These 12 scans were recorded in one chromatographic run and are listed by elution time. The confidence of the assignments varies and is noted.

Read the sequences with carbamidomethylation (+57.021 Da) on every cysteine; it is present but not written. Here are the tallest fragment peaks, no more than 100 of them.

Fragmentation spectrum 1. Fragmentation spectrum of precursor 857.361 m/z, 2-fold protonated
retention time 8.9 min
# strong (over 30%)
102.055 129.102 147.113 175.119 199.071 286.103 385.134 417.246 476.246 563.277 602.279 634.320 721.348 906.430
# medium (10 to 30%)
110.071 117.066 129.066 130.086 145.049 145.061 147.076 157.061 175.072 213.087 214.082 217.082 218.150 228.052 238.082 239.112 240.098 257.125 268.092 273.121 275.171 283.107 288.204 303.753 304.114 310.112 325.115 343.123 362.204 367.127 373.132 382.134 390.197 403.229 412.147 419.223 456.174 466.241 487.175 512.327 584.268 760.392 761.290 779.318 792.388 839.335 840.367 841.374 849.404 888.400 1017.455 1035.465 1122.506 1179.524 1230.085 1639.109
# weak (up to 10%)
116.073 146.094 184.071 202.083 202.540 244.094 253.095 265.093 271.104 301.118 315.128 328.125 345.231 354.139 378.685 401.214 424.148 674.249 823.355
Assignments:
| m/z | ion |
|---|---|
| 147.113 | y1 +K |
| 218.150 | y2 +A |
| 275.171 | y3 +G |
| 362.204 | y4 +S |
| 419.223 | y5 +G |
| 476.246 | y6 +G |
| 563.277 | y7 +S |
| 634.320 | y8 +A |
| 721.348 | y9 +S |
| 792.388 | y10 +A |
| 849.404 | y11 +G |
| 906.430 | y12 +G |
| 1035.465 | y13 +E |
| 1122.506 | y14 +S |
| 1179.524 | y15 +G |
| 175.072 | b2 +SS |
| 304.114 | b3 +E |
| 129.102 | y1-H2O |
| 130.086 | y1-NH3 |
| 401.214 | y5-H2O |
| 1017.455 | y13-H2O |
| 157.061 | b2-H2O |
| 286.103 | b3-H2O |
| 373.132 | b4-H2O |
| 147.076 | a2 |
| 184.071 | GSG-H2O internal |
| 202.083 | GSG internal |
| 244.094 | EGG internal |
| 273.121 | GGAS internal |
| 315.128 | EGGA internal |
| 102.055 | immonium E |
Peptide matches:
1. SSESGSGSEGGASASGGSGAK (99%)
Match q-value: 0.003
Source protein: Caseinolytic protease chaperone subunit, isoform C (ClpX, A0A0B4LID7)
Organism: Drosophila melanogaster

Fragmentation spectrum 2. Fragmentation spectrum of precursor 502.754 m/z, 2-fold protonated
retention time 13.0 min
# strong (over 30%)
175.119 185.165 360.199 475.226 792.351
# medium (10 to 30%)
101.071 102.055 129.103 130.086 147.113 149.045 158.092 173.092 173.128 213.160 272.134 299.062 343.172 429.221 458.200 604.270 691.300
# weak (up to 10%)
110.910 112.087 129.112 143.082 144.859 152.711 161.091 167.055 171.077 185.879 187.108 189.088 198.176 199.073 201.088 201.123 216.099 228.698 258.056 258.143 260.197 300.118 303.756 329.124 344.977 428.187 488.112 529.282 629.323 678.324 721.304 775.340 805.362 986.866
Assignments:
| m/z | ion |
|---|---|
| 175.119 | y1 +R |
| 360.199 | y3 +AN |
| 475.226 | y4 +N[+0.9840] |
| 604.270 | y5 +E |
| 691.300 | y6 +S |
| 792.351 | y7 +T |
| 213.160 | b2 +VI |
| 158.092 | y1-NH3 |
| 272.134 | y2-NH3 |
| 343.172 | y3-NH3 |
| 458.200 | y4-NH3 |
| 185.165 | a2 |
| 161.091 | TS-CO internal |
| 171.077 | TS-H2O internal |
| 189.088 | TS internal |
| 102.055 | immonium E |
| 112.087 | immonium R-NH3 |
| 129.112 | immonium R |
Peptide matches:
1. VITSEN[+0.9840]ANR (98%)
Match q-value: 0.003
Source protein: Glutamate dehydrogenase, mitochondrial (Gdh, P54385)
Organism: Drosophila melanogaster

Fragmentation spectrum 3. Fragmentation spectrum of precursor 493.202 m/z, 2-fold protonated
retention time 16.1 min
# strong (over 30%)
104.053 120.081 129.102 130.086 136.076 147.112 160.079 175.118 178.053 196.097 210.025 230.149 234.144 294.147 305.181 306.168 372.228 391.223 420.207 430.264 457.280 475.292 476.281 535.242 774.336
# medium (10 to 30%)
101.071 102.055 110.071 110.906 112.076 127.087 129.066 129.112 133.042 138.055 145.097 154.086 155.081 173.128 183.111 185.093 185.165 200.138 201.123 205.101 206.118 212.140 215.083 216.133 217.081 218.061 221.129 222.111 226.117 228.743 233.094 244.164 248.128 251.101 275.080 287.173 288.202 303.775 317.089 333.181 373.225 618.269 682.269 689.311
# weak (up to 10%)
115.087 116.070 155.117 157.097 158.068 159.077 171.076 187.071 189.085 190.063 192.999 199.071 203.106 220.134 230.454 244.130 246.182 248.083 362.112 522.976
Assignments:
| m/z | ion |
|---|---|
| 147.112 | y1 +K |
| 234.144 | y2 +S |
| 305.181 | y3 +A |
| 420.207 | y4 +N[+0.9840] |
| 682.269 | y6 +M[+15.9949]D |
| 233.094 | b2 +MT |
| 129.102 | y1-H2O |
| 130.086 | y1-NH3 |
| 216.133 | y2-H2O |
| 287.173 | y3-H2O |
| 618.269 | y6-CH4SO |
| 689.311 | y7-CH4SO |
| 215.083 | b2-H2O |
| 205.101 | a2 |
| 104.053 | immonium M |
Peptide matches:
1. MTAM[+15.9949]DN[+0.9840]ASK (98%)
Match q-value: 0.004
Source protein: ATP synthase subunit gamma, mitochondrial (ATPsyngamma, O01666)
Organism: Drosophila melanogaster

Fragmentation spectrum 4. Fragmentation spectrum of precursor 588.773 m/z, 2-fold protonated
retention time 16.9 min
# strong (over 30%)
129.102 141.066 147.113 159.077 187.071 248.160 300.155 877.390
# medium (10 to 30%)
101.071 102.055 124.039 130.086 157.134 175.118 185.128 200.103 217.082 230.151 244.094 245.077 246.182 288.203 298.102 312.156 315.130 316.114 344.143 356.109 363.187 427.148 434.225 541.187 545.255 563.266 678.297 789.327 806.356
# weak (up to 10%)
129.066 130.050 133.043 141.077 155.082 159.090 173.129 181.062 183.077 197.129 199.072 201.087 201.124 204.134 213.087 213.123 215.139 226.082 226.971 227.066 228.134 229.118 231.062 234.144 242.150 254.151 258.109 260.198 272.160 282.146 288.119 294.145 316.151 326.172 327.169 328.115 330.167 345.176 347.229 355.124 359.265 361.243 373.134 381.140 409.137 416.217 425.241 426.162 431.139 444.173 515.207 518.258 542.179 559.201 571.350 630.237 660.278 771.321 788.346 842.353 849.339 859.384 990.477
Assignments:
| m/z | ion |
|---|---|
| 147.113 | y1 +K |
| 248.160 | y2 +T |
| 363.187 | y3 +N[+0.9840] |
| 434.225 | y4 +A |
| 563.266 | y5 +E |
| 678.297 | y6 +D |
| 806.356 | y7 +Q |
| 877.390 | y8 +A |
| 990.477 | y9 +L |
| 187.071 | b2 +GE |
| 300.155 | b3 +L |
| 129.102 | y1-H2O |
| 130.086 | y1-NH3 |
| 230.151 | y2-H2O |
| 345.176 | y3-H2O |
| 416.217 | y4-H2O |
| 545.255 | y5-H2O |
| 660.278 | y6-H2O |
| 788.346 | y7-H2O |
| 789.327 | y7-NH3 |
| 859.384 | y8-H2O |
| 282.146 | b3-H2O |
| 159.077 | a2 |
| 272.160 | a3 |
| 157.134 | LA-CO internal |
| 183.077 | EA-H2O internal |
| 185.128 | LA internal |
| 199.072 | N[+0.9840]T-H2O internal |
| 200.103 | AQ internal |
| 201.087 | EA internal |
| 217.082 | N[+0.9840]T internal |
| 227.066 | DE-H2O internal |
| 244.094 | QD internal |
| 245.077 | DE internal |
| 288.119 | AN[+0.9840]T internal |
| 298.102 | DEA-H2O internal |
| 315.130 | AQD internal |
| 316.114 | DEA internal |
| 355.124 | QDE-H2O internal |
| 373.134 | QDE internal |
| 431.139 | DEAN[+0.9840] internal |
| 444.173 | AQDE internal |
| 101.071 | immonium Q |
| 102.055 | immonium E |
Peptide matches:
1. GELAQDEAN[+0.9840]TK (99%)
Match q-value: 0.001
Source protein: ATP synthase subunit gamma, mitochondrial (ATPsyngamma, O01666)
Organism: Drosophila melanogaster

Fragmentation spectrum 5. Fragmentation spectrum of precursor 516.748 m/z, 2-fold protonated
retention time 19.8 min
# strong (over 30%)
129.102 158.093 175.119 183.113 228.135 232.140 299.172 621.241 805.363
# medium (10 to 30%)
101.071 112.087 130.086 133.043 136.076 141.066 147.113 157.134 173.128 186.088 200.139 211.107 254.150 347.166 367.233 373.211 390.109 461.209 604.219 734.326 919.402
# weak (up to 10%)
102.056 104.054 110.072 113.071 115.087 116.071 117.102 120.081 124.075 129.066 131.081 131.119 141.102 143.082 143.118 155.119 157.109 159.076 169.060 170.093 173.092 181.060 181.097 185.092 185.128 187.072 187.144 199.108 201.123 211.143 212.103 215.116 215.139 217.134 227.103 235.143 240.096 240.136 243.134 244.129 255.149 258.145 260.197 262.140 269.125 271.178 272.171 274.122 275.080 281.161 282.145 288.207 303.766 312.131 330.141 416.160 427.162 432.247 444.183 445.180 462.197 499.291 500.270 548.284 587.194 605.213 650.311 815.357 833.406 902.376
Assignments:
| m/z | ion |
|---|---|
| 175.119 | y1 +R |
| 232.140 | y2 +G |
| 347.166 | y3 +N[+0.9840] |
| 461.209 | y4 +N |
| 621.241 | y5 +C |
| 734.326 | y6 +I |
| 805.363 | y7 +A |
| 919.402 | y8 +N |
| 228.135 | b2 +IN |
| 299.172 | b3 +A |
| 157.109 | y1-H2O |
| 158.093 | y1-NH3 |
| 215.116 | y2-NH3 |
| 330.141 | y3-NH3 |
| 444.183 | y4-NH3 |
| 604.219 | y5-NH3 |
| 902.376 | y8-NH3 |
| 211.107 | b2-NH3 |
| 281.161 | b3-H2O |
| 282.145 | b3-NH3 |
| 200.139 | a2 |
| 271.178 | a3 |
| 157.134 | AI-CO internal |
| 185.128 | AI internal |
| 186.088 | NA internal |
| 274.122 | IC internal |
| 275.080 | CN internal |
| 390.109 | CNN[+0.9840] internal |
| 112.087 | immonium R-NH3 |
| 133.043 | immonium C(cam) |
Peptide matches:
1. INAICNN[+0.9840]GR (99%)
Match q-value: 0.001

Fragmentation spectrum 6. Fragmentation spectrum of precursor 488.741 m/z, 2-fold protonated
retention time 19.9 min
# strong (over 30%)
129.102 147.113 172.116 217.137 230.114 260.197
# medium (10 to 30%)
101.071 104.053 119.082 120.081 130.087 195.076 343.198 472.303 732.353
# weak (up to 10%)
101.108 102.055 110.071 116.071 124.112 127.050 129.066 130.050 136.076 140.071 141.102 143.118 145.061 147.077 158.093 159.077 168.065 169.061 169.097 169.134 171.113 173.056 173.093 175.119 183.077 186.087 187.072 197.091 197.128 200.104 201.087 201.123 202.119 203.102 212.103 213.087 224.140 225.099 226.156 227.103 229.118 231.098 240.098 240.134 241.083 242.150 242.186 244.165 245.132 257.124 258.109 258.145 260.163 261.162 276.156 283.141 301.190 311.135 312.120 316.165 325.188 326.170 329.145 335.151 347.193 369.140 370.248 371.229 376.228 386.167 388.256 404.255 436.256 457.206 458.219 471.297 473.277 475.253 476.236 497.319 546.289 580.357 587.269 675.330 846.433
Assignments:
| m/z | ion |
|---|---|
| 147.113 | y1 +K |
| 276.156 | y2 +E |
| 347.193 | y3 +A |
| 476.236 | y4 +E |
| 675.330 | y6 +AQ |
| 732.353 | y7 +G |
| 245.132 | b2 +MI |
| 129.102 | y1-H2O |
| 130.087 | y1-NH3 |
| 258.145 | y2-H2O |
| 587.269 | y5-NH3 |
| 217.137 | a2 |
| 242.150 | IGA internal |
| 257.124 | GAQ internal |
| 311.135 | AQE-H2O internal |
| 329.145 | AQE internal |
| 386.167 | GAQE internal |
| 101.071 | immonium Q |
| 101.108 | immonium K |
| 102.055 | immonium E |
| 104.053 | immonium M |
Peptide matches:
1. MIGAQEAEK (99%)
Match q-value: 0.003
Source protein: Probable enoyl-CoA hydratase, mitochondrial (Echs1, Q7JR58)
Organism: Drosophila melanogaster

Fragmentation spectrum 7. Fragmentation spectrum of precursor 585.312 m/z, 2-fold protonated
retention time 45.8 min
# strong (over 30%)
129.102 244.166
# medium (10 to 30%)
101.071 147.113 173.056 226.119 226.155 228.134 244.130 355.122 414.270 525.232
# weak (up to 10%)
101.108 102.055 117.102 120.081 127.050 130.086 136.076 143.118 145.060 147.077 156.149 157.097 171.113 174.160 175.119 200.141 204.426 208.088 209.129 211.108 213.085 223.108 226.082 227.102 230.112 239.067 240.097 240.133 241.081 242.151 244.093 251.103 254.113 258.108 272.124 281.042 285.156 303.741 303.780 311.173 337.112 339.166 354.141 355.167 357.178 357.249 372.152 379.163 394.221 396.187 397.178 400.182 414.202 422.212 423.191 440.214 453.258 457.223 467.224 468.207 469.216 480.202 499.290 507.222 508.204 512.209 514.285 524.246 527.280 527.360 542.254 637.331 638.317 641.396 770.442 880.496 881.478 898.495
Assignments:
| m/z | ion |
|---|---|
| 147.113 | y1 +K |
| 244.166 | y2 +P |
| 357.249 | y3 +L |
| 414.270 | y4 +G |
| 527.360 | y5 +L |
| 641.396 | y6 +N |
| 770.442 | y7 +E |
| 898.495 | y8 +Q |
| 499.290 | y9^2+ +V |
| 173.056 | b2 +N[+0.9840]G |
| 272.124 | b3 +V |
| 400.182 | b4 +Q |
| 129.102 | y1-H2O |
| 130.086 | y1-NH3 |
| 226.155 | y2-H2O |
| 880.496 | y8-H2O |
| 881.478 | y8-NH3 |
| 254.113 | b3-H2O |
| 145.060 | a2 |
| 244.130 | a3 |
| 285.156 | GVQ internal |
| 339.166 | VQE-H2O internal |
| 354.141 | QEN-H2O internal |
| 357.178 | VQE internal |
| 372.152 | QEN internal |
| 414.202 | GVQE internal |
| 101.071 | immonium Q |
| 101.108 | immonium K |
| 102.055 | immonium E |
Peptide matches:
1. N[+0.9840]GVQENLGLPK (98%)
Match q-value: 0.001
Source protein: Malate dehydrogenase, mitochondrial (Mdh2, Q9VEB1)
Organism: Drosophila melanogaster

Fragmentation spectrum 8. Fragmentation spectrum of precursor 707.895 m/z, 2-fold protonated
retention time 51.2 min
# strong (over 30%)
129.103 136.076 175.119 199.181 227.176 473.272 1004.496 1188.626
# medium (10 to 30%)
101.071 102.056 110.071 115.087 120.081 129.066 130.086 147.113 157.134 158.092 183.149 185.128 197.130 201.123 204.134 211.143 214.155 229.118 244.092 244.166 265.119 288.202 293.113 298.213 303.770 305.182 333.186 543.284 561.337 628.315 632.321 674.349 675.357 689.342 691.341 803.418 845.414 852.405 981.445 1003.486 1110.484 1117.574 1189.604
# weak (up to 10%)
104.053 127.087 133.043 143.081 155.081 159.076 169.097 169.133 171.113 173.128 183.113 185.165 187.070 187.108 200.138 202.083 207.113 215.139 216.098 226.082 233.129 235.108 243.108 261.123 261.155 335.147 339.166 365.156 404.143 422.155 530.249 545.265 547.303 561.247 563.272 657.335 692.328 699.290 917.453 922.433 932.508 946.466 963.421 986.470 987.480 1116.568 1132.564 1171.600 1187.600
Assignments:
| m/z | ion |
|---|---|
| 175.119 | y1 +R |
| 333.186 | y3 +SA |
| 674.349 | y6 +QNV |
| 1003.486 | y9 +SNQ |
| 1116.568 | y10 +I |
| 1187.600 | y11 +A |
| 227.176 | b2 +LI |
| 298.213 | b3 +A |
| 158.092 | y1-NH3 |
| 657.335 | y6-NH3 |
| 986.470 | y9-NH3 |
| 199.181 | a2 |
| 101.071 | immonium Q |
| 675.357 | y6 iso1 |
| 987.480 | y9-NH3 iso1 |
| 1004.496 | y9 iso1 |
| 1117.574 | y10 iso1 |
Peptide matches:
1. LIAISNQQNVSAR with an M+1 precursor (99%)
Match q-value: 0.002
Source protein: GH11113p (Galk, Q95U34)
Organism: Drosophila melanogaster

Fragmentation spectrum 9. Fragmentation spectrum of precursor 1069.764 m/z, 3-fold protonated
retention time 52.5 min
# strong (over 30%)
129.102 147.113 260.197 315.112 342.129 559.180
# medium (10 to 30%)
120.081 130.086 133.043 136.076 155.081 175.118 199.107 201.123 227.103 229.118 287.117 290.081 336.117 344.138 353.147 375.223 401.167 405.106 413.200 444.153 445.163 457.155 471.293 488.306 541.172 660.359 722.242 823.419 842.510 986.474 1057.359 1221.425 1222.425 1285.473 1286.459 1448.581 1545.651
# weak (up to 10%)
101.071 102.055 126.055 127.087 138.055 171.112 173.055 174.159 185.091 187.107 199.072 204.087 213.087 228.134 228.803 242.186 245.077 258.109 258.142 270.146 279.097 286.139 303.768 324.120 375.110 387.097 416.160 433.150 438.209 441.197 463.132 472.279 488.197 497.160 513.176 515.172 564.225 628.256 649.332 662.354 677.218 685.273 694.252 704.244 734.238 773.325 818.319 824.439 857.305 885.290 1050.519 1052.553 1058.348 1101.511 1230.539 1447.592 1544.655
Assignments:
| m/z | ion |
|---|---|
| 147.113 | y1 +K |
| 260.197 | y2 +L |
| 375.223 | y3 +D |
| 488.306 | y4 +L |
| 660.359 | y6 +GD |
| 823.419 | y7 +Y |
| 986.474 | y8 +Y |
| 1101.511 | y9 +D |
| 1230.539 | y10 +E |
| 1447.592 | y12 +GC |
| 1544.655 | y13 +P |
| 171.112 | b2 +IG |
| 286.139 | b3 +D |
| 488.197 | b5 +SD |
| 1221.425 | b12 |
| 129.102 | y1-H2O |
| 130.086 | y1-NH3 |
| 242.186 | y2-H2O |
| 628.256 | b7-H2O |
| 685.273 | b8-H2O |
| 258.142 | a3 |
| 315.112 | PGC internal |
| 324.120 | EDP-H2O internal |
| 336.117 | YGD internal |
| 342.129 | EDP internal |
| 387.097 | CED-H2O internal |
| 401.167 | GDLD internal |
| 405.106 | CED internal |
| 433.150 | TGNC internal |
| 441.197 | PEDV internal |
| 444.153 | PGCE internal |
| 457.155 | DPED internal |
| 559.180 | PGCED internal |
| 722.242 | PGCEDY internal |
| 102.055 | immonium E |
| 133.043 | immonium C(cam) |
| 136.076 | immonium Y |
| 1222.425 | b12 iso1 |
| 1545.651 | y13 iso1 |
Peptide matches:
1. IGDSDGTGNCEDPEDVPGCEDYYGDLDLK with an M+2 precursor (90%)
2. IGDSDGTGN[+0.9840]CEDPEDVPGCEDYYGDLDLK with an M+1 precursor (10%)
Deamidation and a 13C precursor both add about 1 Da.
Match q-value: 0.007
Source protein: Gasp, isoform A (Gasp, Q9VNL0)
Organism: Drosophila melanogaster

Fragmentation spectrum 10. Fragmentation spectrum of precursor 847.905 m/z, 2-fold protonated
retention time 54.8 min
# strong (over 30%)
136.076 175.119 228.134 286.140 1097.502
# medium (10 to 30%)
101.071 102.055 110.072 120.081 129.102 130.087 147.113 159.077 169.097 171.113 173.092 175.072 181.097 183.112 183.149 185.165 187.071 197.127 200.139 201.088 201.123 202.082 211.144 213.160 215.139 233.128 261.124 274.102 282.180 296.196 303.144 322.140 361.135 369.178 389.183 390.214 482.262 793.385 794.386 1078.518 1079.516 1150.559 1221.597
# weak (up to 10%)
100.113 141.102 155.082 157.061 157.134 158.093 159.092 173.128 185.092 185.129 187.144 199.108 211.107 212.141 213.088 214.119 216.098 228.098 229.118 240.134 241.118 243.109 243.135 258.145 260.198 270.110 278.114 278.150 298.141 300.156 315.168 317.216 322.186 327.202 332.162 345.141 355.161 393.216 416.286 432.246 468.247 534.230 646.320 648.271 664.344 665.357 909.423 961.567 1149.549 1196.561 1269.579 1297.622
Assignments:
| m/z | ion |
|---|---|
| 175.119 | y1 +R |
| 646.320 | y6 |
| 793.385 | y7 +F |
| 1078.518 | y10 +GLD |
| 1149.549 | y11 +A |
| 175.072 | b2 +SS |
| 361.135 | b4 +AD |
| 158.093 | y1-NH3 |
| 157.061 | b2-H2O |
| 228.098 | b3-H2O |
| 120.081 | immonium F |
| 794.386 | y7 iso1 |
| 1079.516 | y10 iso1 |
| 1150.559 | y11 iso1 |
Peptide matches:
1. SSADLAAGLDFGPTTDR with an M+1 precursor (90%)
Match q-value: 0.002

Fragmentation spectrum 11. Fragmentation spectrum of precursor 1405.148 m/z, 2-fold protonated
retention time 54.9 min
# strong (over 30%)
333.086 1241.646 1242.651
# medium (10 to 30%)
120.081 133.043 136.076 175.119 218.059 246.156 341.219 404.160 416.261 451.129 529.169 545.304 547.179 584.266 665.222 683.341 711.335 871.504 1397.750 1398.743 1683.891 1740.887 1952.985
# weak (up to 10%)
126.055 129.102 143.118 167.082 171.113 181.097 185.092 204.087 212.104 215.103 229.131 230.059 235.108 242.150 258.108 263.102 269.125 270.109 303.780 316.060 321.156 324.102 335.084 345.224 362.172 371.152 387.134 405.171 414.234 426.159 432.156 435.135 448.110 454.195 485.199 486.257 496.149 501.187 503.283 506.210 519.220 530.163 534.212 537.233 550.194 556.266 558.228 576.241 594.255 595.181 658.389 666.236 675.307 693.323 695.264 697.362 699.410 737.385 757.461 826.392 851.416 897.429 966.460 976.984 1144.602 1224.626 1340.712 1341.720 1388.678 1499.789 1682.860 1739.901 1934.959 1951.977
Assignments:
| m/z | ion |
|---|---|
| 175.119 | y1 +R |
| 246.156 | y2 +A |
| 345.224 | y3 +V |
| 416.261 | y4 +A |
| 545.304 | y5 +E |
| 658.389 | y6 +I |
| 757.461 | y7 +V |
| 871.504 | y8 +N |
| 1144.602 | y11 +GSE |
| 1241.646 | y12 +P |
| 1340.712 | y13 +V |
| 1397.750 | y14 +G |
| 1682.860 | y17 +PST |
| 1739.901 | y18 +G |
| 1951.977 | y20 +PN[+0.9840] |
| 218.059 | b2 +CG |
| 333.086 | b3 +D |
| 432.156 | b4 +V |
| 547.179 | b5 +D |
| 229.131 | y2-NH3 |
| 1224.626 | y12-NH3 |
| 1934.959 | y20-NH3 |
| 529.169 | b5-H2O |
| 133.043 | a1 |
| 404.160 | a4 |
| 143.118 | AV-CO internal |
| 167.082 | PS-H2O internal |
| 171.113 | AV internal |
| 185.092 | PS internal |
| 215.103 | DV internal |
| 235.108 | DF-CO internal |
| 242.150 | AVA internal |
| 263.102 | DF internal |
| 270.109 | PN[+0.9840]G internal |
| 362.172 | VDF internal |
| 454.195 | PN[+0.9840]GPS internal |
| 485.199 | PGSEN internal |
| 584.266 | PGSENV internal |
| 120.081 | immonium F |
| 136.076 | immonium Y |
| 1242.651 | y12 iso1 |
| 1341.720 | y13 iso1 |
| 1398.743 | y14 iso1 |
| 1952.985 | y20 iso1 |
Peptide matches:
1. CGDVDFYPN[+0.9840]GPSTGVPGSENVIEAVAR with an M+1 precursor (90%)

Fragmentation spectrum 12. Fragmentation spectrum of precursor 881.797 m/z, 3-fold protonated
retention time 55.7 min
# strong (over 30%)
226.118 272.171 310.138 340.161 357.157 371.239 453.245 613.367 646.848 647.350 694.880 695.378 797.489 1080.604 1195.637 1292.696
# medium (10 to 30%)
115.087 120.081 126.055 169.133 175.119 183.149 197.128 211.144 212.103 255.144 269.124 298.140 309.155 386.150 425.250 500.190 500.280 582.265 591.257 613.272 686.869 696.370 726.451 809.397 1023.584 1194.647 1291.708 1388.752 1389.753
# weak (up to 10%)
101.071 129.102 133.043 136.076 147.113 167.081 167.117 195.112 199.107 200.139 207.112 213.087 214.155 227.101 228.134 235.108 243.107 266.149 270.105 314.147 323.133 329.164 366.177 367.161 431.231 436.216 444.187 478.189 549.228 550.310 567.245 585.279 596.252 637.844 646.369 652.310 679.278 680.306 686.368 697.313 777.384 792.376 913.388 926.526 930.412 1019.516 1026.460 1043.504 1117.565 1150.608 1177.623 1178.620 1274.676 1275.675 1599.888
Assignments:
| m/z | ion |
|---|---|
| 175.119 | y1 +R |
| 272.171 | y2 +P |
| 371.239 | y3 +V |
| 500.280 | y4 +E |
| 613.367 | y5 +L |
| 726.451 | y6 +L |
| 797.489 | y7 +A |
| 926.526 | y8 +E |
| 1023.584 | y9 +P |
| 1080.604 | y10 +G |
| 1195.637 | y11 +N[+0.9840] |
| 1292.696 | y12 +P |
| 646.848 | y12^2+ |
| 1389.753 | y13 +P |
| 695.378 | y13^2+ |
| 1599.888 | y15 +PI |
| 235.108 | b2 +FS |
| 431.231 | b4 +PV |
| 591.257 | b5 +C |
| 930.412 | b8 +PQN |
| 1043.504 | b9 +I |
| 255.144 | y2-NH3 |
| 1177.623 | y11-H2O |
| 1178.620 | y11-NH3 |
| 1274.676 | y12-H2O |
| 1275.675 | y12-NH3 |
| 637.844 | y12-H2O^2+ |
| 686.368 | y13-H2O^2+ |
| 686.869 | y13-NH3^2+ |
| 314.147 | b3-H2O |
| 913.388 | b8-NH3 |
| 1026.460 | b9-NH3 |
| 207.112 | a2 |
| 167.117 | PP-CO internal |
| 169.133 | PV-CO internal |
| 183.149 | IP-CO internal |
| 195.112 | PP internal |
| 197.128 | PV internal |
| 199.107 | PE-CO internal |
| 200.139 | NI-CO internal |
| 211.144 | IP internal |
| 213.087 | PN[+0.9840] internal |
| 226.118 | PQ internal |
| 227.101 | PE internal |
| 228.134 | NI internal |
| 243.107 | QN internal |
| 298.140 | PEA internal |
| 310.138 | PPN[+0.9840] internal |
| 340.161 | PQN internal |
| 357.157 | PVC internal |
| 367.161 | PPN[+0.9840]G internal |
| 386.150 | CPQ internal |
| 453.245 | PQNI internal |
| 500.190 | CPQN internal |
| 567.245 | PN[+0.9840]GPEA internal |
| 101.071 | immonium Q |
| 120.081 | immonium F |
| 133.043 | immonium C(cam) |
| 647.350 | y12^2+ iso1 |
Peptide matches:
1. FSPVCPQNIPIPPN[+0.9840]GPEALLEVPR with an M+1 precursor (70%)
2. FSPVCPQNIPIPPNGPEALLEVPR with an M+2 precursor (20%)
Deamidation and a 13C precursor both add about 1 Da.
Source protein: Neuroligin (Nlg2, Q6NR70)
Organism: Drosophila melanogaster

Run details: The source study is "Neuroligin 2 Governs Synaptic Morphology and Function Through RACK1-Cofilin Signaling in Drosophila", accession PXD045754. The sample material stems from Drosophila melanogaster. Sample conditions: extract: affinity pull-down. The proteins had been digested by trypsin. Mass spectrometer Q Exactive, fragmentation HCD.